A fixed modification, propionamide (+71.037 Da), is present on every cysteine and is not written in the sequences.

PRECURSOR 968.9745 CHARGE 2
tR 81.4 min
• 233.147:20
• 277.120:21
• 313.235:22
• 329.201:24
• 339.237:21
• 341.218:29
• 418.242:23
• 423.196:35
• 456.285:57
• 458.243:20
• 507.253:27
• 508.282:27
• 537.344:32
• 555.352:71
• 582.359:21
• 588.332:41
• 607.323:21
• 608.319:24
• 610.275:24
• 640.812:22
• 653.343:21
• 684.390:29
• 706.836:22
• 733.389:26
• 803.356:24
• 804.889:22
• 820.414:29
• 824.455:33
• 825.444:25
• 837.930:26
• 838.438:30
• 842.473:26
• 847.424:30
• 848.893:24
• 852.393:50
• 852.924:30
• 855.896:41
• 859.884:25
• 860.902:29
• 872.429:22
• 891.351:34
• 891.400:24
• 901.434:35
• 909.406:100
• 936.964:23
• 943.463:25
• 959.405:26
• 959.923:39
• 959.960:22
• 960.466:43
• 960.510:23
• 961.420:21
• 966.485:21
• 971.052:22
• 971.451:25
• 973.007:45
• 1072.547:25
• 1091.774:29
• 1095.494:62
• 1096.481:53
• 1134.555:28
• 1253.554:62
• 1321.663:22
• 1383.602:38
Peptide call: LLGTAVESAWGDEQSAFR [0.90]
Mods: none; Chemical formula: C85H129N23O29; Theoretical neutral mass: 1935.9327 Da; Share of listed intensity explained: 34%; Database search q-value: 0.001; Source protein: Gap junction alpha-1 protein (GJA1, P17302); Residues: 36-53
Fragment ions: b5 = 456.285, b6-H2O = 537.344, b6 = 555.352, y5 = 608.319, b7 = 684.390, b9-H2O = 824.455, b9 = 842.473, y7 = 852.393, y16^2 = 855.896, y8-H2O = 891.400, y8 = 909.406, precursor-H2O^2 = 959.960, precursor-NH3^2 = 960.466, y9 = 1095.494, y11 = 1253.554

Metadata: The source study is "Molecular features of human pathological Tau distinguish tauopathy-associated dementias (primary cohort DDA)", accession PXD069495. Species sampled: Homo sapiens. Sample details: material: cerebral cortex; clinical group: Alzheimer disease; extract: sarkosyl-insoluble fraction. Digestion protease: trypsin. For these measurements the instrument was timsTOF Pro.